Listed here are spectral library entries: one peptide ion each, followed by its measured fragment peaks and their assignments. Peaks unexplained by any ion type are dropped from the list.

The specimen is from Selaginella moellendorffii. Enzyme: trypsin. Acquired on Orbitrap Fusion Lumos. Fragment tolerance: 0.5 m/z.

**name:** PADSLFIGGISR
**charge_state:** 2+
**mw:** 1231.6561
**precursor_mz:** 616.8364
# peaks
• 284.21 → 0.17 <b3>
• 371.29 → 0.08 <b4>
• 432.40 → 0.14 <y4>
• 466.39 → 0.14 <b5-H2O>
• 484.38 → 0.17 <b5>
• 489.44 → 0.63 <y5>
• 490.44 → 0.12 <y5 M+1>
• 568.47 → 0.09 <y11^2>
• 602.55 → 0.45 <y6>
• 603.53 → 0.14 <y6 M+1>
• 607.79 → 0.73 <prec-H2O^2>
• 631.54 → 0.17 <b6>
• 744.59 → 0.23 <b7>
• 745.61 → 0.10 <b7 M+1>
• 749.65 → 1.00 <y7>
• 750.59 → 0.31 <y7 M+1>
• 801.67 → 0.07 <b8>
• 862.77 → 0.19 <y8>
• 863.76 → 0.07 <y8 M+1>
• 949.77 → 0.17 <y9>
• 950.72 → 0.06 <y9 M+1>
• 971.73 → 0.06 <b10>
• 1064.82 → 0.29 <y10>
• 1065.80 → 0.15 <y10 M+1>
• 1135.94 → 0.08 <y11>
Conf.: 99%